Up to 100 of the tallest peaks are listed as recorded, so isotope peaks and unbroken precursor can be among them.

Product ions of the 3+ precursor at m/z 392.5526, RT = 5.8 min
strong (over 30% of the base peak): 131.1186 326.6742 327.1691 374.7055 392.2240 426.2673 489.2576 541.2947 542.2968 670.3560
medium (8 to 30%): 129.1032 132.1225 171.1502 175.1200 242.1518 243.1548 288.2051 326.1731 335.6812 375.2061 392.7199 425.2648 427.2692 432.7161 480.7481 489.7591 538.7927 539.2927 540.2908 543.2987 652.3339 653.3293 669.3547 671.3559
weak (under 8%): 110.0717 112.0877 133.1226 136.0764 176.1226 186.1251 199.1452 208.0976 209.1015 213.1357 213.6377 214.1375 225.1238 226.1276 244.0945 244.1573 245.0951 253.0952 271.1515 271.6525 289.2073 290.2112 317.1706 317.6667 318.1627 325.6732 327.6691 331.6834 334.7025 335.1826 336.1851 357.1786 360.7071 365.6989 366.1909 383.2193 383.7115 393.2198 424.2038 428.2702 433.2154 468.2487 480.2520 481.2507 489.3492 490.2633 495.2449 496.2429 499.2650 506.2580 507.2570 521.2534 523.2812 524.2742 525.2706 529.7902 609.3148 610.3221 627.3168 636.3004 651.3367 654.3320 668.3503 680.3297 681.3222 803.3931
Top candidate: VVISDRHGHR - 0.98
Taxon: Acididesulfobacillus acetoxydans | Order taken from the database: S4-D5, H7-H9
Marked peaks: imm H at 110.0717 | imm R-NH3 at 112.0877 | a2 at 171.1502 | y1 at 175.1200 | y1+i at 176.1226 | b2 at 199.1452 | y5²⁺ at 331.6834 | y7-NH3²⁺ at 424.2038 | y7²⁺ at 432.7161 | y7²⁺+i at 433.2154 | y8-H2O²⁺ at 480.2520 | y8-NH3²⁺ at 480.7481 | y8-NH3²⁺+i at 481.2507 | y8²⁺ at 489.2576 | y8²⁺+i at 489.7591 | y8²⁺+2i at 490.2633 | y4 at 506.2580 | y4+i at 507.2570 | y9-H2O²⁺ at 529.7902 | y9²⁺ at 538.7927 | y9²⁺+i at 539.2927

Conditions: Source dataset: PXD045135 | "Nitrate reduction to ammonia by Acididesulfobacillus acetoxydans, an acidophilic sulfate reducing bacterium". The sample is from Acididesulfobacillus acetoxydans. Sample details: strain: DSM 29876; material: cells; medium: anoxic basal medium with glycerol and yeast extract; time: mid-exponential phase; treatment: sulfate as electron acceptor (20 mM sulfate). Proteins were subjected to digestion with trypsin. Setup: Orbitrap Exploris 480, HCD.